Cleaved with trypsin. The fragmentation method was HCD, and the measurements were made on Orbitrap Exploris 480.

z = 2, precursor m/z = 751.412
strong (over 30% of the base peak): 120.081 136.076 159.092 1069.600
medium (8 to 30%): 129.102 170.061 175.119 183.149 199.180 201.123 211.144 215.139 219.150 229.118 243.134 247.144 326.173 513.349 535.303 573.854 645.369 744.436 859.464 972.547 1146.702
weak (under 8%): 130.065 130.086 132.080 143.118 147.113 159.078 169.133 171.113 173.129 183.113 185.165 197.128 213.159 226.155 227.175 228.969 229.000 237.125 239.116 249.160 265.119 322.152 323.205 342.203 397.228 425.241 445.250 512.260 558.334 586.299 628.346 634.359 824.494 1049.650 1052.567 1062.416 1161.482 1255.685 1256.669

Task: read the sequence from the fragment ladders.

The precursor, m/z 751.412 with charge state 2+, has neutral mass 1500.809 Da.

y-ion series, C-terminus onward, starting at 19.018 (water plus a proton):
y1 175.119: +156.101 = R
y ion 445.250: +270.131 = a gap (could be N + R, in either order)
y ion 558.334: +113.084 = L/I
y ion 645.369: +87.035 = S
y ion 744.436: +99.067 = V
y ion 859.464: +115.028 = D
y ion 972.547: +113.083 = L/I
y ion 1069.600: +97.053 = P
y ion 1255.685: +186.085 = W
Delta (MH+ - last y): 246.13 = a gap (could be F + V, in either order)

The b ladder begins at 1.007 (a proton) and is read from the N-terminus:
b2 247.144: +246.137 = a gap (could be F + V, in either order)
b ion 1256.669: +1009.525 = a gap of unknown composition
Between the last b ion and the whole peptide (MH+ - H2O): 227.14 = a gap (could be A + R, or L/I + N, or Q + V, in either order)

b 1256.669 plus y 445.250 differs from the neutral mass plus two protons by 199.10 = a gap (could be A + Q, in either order)
b 1256.669 plus y 175.119 differs from the neutral mass plus two protons by 71.04 = A

Combined: <gap 246.137>WPLDVSL<gap 199.10>AR. These steps give only the mass of each gap. I and L are not distinguished.

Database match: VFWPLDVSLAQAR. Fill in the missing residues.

VF accounts for the 246.137 gap (calc. 246.137).
AQ accounts for the 199.10 gap (calc. 199.096).
Peptide mass: 1500.809 Da (calculated).

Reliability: 0.99
Matched peaks: 159.092 [imm W] | 1069.600 [y_10] | 120.081 [imm F] | 859.464 [y_8] | 183.149 [int(PL-CO)] | 645.369 [y_6] | 744.436 [y_7] | 219.150 [a_2] | 972.547 [y_9] | 175.119 [y_1] | 247.144 [b_2] | 229.118 [int(LD)] | 211.144 [int(PL)] | 201.123 [int(SL)] | 326.173 [int(PLD)] | 535.303 [y_10++] | 628.346 [y_11++] | 1255.685 [y_11] | 445.250 [y_4] | 1256.669 [b_11] | 558.334 [y_5] | 173.129 [int(SL-CO)] | 512.260 [b_4-H2O] | 1052.567 [y_10-NH3] | 183.113 [int(SL-H2O)] | 425.241 [int(PLDV)]